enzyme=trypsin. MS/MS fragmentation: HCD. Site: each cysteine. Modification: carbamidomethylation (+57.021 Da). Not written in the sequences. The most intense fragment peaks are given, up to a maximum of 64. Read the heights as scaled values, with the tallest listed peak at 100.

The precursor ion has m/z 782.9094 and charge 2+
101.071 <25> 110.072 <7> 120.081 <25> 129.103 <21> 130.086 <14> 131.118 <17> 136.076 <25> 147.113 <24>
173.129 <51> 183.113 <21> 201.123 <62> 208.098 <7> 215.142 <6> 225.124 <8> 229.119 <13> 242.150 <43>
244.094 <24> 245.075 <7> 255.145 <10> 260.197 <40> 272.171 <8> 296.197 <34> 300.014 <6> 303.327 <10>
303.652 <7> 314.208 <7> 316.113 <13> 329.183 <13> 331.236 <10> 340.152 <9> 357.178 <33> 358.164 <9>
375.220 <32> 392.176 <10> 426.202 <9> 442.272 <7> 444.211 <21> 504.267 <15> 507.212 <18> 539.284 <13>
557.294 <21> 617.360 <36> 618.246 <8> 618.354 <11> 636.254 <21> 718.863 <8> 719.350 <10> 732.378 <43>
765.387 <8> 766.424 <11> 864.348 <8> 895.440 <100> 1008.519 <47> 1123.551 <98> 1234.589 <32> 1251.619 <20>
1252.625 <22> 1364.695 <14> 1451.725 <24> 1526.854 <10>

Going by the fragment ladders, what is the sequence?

The precursor at m/z 782.9094, charge 2+, has a neutral mass of 1563.804 Da.

y ions in order from the C-terminus, measured from water plus a proton (19.018):
y1 147.113: +128.095 = K
y2 260.197: +113.084 = L/I
y3 375.220: +115.023 = D
y4 504.267: +129.047 = E
y6 732.378: +228.111 = perhaps D + L/I, or E + V, or M + P (order unknown)
y7 895.440: +163.062 = Y
y8 1008.519: +113.079 = L/I
y9 1123.551: +115.032 = D
y10 1251.619: +128.068 = Q
y11 1364.695: +113.076 = L/I
y12 1451.725: +87.030 = S
From the last y ion up to MH+: 113.09 = L/I

From the N-terminus, the b series, with one proton (1.007) as its origin:
b2 201.123: +200.116 = perhaps L/I + S, or T + V (order unknown)
b3 314.208: +113.085 = L/I
b4 442.272: +128.064 = Q
b5 557.294: +115.022 = D

That gives LSLQDLY[gap 228.111]EDLK; these steps do not settle the rest. Any L could be I.

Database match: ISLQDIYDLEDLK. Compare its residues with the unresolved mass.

The gap of 228.111 is DL, calculated 228.111.
Whole peptide: calculated 1563.803 Da, measured 1563.804.

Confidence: 99%
Marked peaks:
mz,ion
101.071,Imm-Q
129.103,y1-H2O
130.086,y1-NH3
136.076,Imm-Y
147.113,y1
173.129,a2
183.113,b2-H2O
201.123,b2
229.119,int. DI
242.150,int. LQ
244.094,int. QD
245.075,int. ED
260.197,y2
296.197,b3-H2O
314.208,b3
329.183,int. SLQ
340.152,int. DLE-H2O
357.178,int. LQD
358.164,int. DLE
375.220,y3
442.272,b4
444.211,int. SLQD
504.267,y4
507.212,int. DIYD
539.284,b5-H2O
557.294,b5
732.378,y6
895.440,y7
1008.519,y8
1123.551,y9
1234.589,y10-NH3
1251.619,y10
1252.625,y10 iso1
1364.695,y11
1451.725,y12